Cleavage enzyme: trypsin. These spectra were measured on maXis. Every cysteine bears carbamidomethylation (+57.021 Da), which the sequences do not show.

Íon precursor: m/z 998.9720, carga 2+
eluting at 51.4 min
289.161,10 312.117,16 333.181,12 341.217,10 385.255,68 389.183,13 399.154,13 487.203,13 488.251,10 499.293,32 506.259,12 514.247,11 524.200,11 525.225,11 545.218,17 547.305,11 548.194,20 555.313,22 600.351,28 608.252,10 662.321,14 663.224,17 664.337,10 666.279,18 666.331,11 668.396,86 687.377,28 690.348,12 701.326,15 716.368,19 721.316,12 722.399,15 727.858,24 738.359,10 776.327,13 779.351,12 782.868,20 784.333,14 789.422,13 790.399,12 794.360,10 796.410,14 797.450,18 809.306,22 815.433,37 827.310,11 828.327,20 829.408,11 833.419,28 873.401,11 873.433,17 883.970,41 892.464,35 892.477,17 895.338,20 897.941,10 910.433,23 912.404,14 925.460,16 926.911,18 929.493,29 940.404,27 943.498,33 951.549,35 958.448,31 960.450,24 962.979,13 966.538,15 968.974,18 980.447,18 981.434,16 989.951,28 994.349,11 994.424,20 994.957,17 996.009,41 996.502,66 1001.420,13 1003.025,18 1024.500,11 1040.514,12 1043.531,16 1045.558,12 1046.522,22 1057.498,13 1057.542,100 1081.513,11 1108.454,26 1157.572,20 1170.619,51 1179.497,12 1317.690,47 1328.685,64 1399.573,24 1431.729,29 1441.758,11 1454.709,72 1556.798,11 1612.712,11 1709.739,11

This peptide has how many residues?
The peptide is 17 residues long.

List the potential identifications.
SDESFNFINQQSTNPLR
Match probability: 99%

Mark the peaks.
y(9)+ 1057.542, y(3)+ 385.255, y(10)+ 1170.619, y(11)+ 1317.690, y(7)+ 815.433, y(8)+ 943.498, y(4)+ 499.293, y(12)+ 1431.729, y(14)++ 833.419, y(5)+ 600.351, y(6)+ 687.377, b(8)+ 940.404, b(7)-H2O+ 809.306, b(5)-H2O+ 548.194, y(12)++ 716.368, b(6)-NH3+ 663.224, a(8)+ 912.404, y(9)-NH3+ 1040.514, b(15)+ 1709.739, y(15)++ 897.941

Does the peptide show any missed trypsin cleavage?
The peptide contains none.

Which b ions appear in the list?
b8 and b15.

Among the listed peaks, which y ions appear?
y3, y4, y5, y6, y7, y8, y9, y10, y11, y12, y14 and y15.

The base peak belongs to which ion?
The ion observed at m/z 1057.542 is y(9)+. It represents the last 9 residues (NQQSTNPLR), charge 1+.